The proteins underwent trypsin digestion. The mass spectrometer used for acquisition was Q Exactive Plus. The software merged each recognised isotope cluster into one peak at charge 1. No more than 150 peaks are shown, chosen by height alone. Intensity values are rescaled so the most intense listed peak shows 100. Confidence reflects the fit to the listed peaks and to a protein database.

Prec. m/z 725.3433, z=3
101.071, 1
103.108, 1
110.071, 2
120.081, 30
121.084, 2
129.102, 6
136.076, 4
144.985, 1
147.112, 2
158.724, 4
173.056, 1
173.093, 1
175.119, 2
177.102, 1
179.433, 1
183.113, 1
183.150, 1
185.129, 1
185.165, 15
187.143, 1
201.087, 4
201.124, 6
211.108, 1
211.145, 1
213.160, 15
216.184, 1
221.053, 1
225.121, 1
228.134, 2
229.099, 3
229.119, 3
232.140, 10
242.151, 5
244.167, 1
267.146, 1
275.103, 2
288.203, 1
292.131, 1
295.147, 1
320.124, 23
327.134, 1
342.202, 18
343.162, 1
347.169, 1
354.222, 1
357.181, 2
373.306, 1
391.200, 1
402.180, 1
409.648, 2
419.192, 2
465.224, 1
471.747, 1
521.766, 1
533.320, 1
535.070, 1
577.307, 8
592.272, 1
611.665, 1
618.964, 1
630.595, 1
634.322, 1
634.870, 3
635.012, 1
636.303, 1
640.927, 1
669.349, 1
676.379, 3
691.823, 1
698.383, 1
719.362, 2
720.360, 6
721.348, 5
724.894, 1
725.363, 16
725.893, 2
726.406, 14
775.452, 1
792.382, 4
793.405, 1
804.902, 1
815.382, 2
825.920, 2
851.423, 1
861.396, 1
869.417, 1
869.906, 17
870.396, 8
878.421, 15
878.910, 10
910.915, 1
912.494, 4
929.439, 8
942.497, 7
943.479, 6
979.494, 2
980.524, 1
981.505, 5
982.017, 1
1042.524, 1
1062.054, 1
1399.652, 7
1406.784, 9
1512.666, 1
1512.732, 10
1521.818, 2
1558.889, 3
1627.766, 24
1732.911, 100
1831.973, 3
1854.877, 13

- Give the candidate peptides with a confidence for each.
  DGFVQDIQNDIHASSSLN(+0.98)GR
Conf.: 98%

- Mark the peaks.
  175.119 y1
232.140 y2
347.169 y3
634.322 y6
721.348 y7
792.382 y8
929.439 y9
465.224 y9^2
1042.524 y10
521.766 y10^2
636.303 y12^2
1399.652 y13
1512.732 y14
878.421 y16^2
1854.877 y17
173.056 b2
320.124 b3
419.192 b4
691.823 b12^2
869.417 y16-18^2
869.906 y16-17^2
292.131 a3
391.200 a4
343.162 int. VQD
101.071 immonium Q
110.071 immonium H
120.081 immonium F
121.084 immonium F 13C

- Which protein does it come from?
  Acyl-CoA-binding domain-containing protein 5 (ACBD5, Q5T8D3), residues 242 to 261.

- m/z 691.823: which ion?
  m/z 691.823 = b12^2; the first 12 residues (DGFVQDIQNDIH), charge 2+.

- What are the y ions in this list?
  y1, y2, y3, y6, y7, y8, y9, y10, y12, y13, y14, y16 and y17.

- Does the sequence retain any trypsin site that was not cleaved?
  No.